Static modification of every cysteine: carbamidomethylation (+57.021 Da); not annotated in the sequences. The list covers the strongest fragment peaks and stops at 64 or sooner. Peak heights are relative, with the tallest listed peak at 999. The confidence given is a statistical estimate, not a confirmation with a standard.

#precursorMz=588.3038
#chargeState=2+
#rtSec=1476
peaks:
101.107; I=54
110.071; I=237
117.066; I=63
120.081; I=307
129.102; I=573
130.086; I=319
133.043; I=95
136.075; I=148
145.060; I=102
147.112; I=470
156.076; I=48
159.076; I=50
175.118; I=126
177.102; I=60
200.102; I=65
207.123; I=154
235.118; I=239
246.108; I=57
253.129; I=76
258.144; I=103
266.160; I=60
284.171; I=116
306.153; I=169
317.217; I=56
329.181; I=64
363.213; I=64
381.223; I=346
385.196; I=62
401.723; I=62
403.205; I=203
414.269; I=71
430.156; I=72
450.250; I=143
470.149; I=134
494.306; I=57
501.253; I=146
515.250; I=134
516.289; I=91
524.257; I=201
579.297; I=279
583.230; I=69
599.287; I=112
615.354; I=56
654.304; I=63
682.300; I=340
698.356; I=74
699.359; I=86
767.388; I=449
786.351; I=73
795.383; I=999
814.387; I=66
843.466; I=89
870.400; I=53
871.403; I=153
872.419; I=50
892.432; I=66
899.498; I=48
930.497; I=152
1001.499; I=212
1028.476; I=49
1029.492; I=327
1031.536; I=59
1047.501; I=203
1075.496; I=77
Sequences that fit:
- SGTSDIVLPHK and a sodium ion in place of a proton (+21.982 Da), position not fixed by the fragments [probable]
Precursor neutral mass: 1174.593 Da
Labelled peaks: y1 at 147.112; y2 at 284.171; y3 at 381.223; y4 at 494.306; y7 at 843.466; y8 at 930.497; y9 at 1031.536; b2 at 145.060; b3 at 246.108; b5 at 470.149; b6 at 583.230; b7 at 682.300; b8 at 795.383; b9 at 892.432; b10 at 1029.492; b10++ at 515.250; y1-H2O at 129.102; y1-NH3 at 130.086; y2-H2O at 266.160; y3-H2O at 363.213; a2 at 117.066; a7 at 654.304; a8 at 767.388; a10 at 1001.499; p-H2O++ at 579.297; GT internal at 159.076; PH-CO internal at 207.123; PH internal at 235.118; K immonium at 101.107; H immonium at 110.071

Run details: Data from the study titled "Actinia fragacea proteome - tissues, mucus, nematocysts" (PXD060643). The sample derives from Actinia fragacea. Recorded for this sample: material: nematocysts; extract: SDT buffer protein extract, trypsin digest. For digestion, trypsin was used. The instrument was Q Exactive HF.